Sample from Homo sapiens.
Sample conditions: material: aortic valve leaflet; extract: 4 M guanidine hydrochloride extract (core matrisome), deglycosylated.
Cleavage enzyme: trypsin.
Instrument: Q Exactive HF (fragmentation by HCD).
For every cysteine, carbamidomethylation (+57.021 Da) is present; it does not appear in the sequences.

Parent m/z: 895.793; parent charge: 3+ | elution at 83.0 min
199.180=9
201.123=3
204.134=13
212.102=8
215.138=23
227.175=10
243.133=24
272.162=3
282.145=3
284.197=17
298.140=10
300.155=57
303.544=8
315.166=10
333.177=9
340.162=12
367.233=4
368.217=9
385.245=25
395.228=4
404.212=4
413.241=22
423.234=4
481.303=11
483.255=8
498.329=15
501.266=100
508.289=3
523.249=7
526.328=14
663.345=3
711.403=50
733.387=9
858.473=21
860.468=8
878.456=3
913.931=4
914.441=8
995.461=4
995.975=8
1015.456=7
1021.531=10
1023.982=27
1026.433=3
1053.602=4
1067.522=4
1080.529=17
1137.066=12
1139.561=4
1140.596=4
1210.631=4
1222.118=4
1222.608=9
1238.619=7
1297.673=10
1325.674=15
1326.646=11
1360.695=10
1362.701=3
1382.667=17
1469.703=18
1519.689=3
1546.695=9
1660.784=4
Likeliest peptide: no reliable match